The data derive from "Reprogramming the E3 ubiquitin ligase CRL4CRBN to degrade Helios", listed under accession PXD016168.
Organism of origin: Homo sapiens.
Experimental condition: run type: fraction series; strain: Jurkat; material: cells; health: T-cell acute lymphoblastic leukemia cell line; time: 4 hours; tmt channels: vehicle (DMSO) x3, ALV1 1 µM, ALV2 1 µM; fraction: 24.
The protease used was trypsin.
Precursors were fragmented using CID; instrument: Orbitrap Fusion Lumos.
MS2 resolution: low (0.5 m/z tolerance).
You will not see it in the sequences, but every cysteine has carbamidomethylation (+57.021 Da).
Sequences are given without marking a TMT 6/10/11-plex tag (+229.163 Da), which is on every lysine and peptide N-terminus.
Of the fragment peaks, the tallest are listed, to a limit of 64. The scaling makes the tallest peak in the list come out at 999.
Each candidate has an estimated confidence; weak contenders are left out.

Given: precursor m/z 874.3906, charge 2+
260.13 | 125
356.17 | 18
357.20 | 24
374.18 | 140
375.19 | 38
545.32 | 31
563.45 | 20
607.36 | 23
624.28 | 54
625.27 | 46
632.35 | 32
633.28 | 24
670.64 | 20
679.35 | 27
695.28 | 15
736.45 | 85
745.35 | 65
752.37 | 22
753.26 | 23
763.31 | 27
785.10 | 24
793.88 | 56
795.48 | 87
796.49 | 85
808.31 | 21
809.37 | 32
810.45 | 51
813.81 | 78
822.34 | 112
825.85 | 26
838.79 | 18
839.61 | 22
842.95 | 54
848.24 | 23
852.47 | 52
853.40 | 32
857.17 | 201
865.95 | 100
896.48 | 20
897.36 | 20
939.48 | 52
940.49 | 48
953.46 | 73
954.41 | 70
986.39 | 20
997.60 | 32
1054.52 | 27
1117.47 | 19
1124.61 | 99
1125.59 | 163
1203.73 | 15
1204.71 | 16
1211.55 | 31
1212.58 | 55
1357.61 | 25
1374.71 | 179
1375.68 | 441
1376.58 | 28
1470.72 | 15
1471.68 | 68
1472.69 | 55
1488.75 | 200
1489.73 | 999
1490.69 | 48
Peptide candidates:
* SGGNSYGSGGASYNPGS | 99%
Modified residues: only the fixed ones
Elemental formula: C69[13C]4H107N20[15N]O29
Theoretical neutral mass: 1746.7648 Da
Error: +1.1 ppm
Matched intensity: 32%
Bonds covered: 11 of 16
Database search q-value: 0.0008
Neutral mass: 1746.767 Da
Peak assignments: 260.13 = y3, 357.20 = y4-NH3, 374.18 = y4, 375.19 = y4 isotope, 545.32 = b4, 607.36 = y6-NH3, 624.28 = y6, 632.35 = b5, 695.28 = y7, 752.37 = y8, 795.48 = b6, 809.37 = y9, 852.47 = b7, 853.40 = b7 isotope, 896.48 = y10, 939.48 = b8, 953.46 = y11, 1124.61 = b11, 1211.55 = b12, 1374.71 = b13, 1470.72 = b14-H2O, 1471.68 = b14-NH3, 1472.69 = b14-NH3 isotope, 1488.75 = b14